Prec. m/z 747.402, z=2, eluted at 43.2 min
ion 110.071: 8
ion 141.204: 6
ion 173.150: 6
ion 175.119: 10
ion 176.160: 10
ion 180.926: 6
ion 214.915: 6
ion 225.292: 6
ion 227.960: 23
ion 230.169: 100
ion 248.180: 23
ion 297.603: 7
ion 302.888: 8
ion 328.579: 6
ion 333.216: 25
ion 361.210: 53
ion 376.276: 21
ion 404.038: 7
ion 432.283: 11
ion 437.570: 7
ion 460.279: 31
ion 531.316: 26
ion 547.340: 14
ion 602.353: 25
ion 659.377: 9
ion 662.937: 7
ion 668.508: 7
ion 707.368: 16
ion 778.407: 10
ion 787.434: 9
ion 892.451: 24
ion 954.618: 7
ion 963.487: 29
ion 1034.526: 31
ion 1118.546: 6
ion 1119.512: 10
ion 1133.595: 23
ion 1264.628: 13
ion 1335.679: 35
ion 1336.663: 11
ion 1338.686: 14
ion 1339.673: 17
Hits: {"[TMT6plex]-MVAAGGAC[Carbamidomethyl]GNK[TMT6plex]": "99%"}
Modified residues: a TMT 6/10/11-plex tag on the N-terminus, carbamidomethylation on C8 and a TMT 6/10/11-plex tag on K11
Formula: C56[13C]8H110N16[15N]2O18S2
Calculated mass: 1492.7896 Da
Backbone bonds with an ion: 9 of 10
From protein: Vinculin (Vinc, O46037)
Position in protein: 531-541
Order taken from the database: G9-N10
Matched peaks: intact tag = 230.169; a1 = 333.216; b1 = 361.210; y1 = 376.276; a2 = 432.283; b2 = 460.279; b3 = 531.316; y3 = 547.340; b4 = 602.353; b5 = 659.377; y4 = 707.368; y5 = 778.407; b7 = 787.434; y7 = 892.451; y8 = 963.487; y9 = 1034.526; y10 = 1133.595

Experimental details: The sample was prepared from Drosophila melanogaster. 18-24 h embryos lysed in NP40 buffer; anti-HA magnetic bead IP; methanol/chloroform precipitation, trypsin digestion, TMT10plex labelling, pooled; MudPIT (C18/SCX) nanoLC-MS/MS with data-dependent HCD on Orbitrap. Digestion protease: trypsin. Acquisition: HCD on Orbitrap Fusion.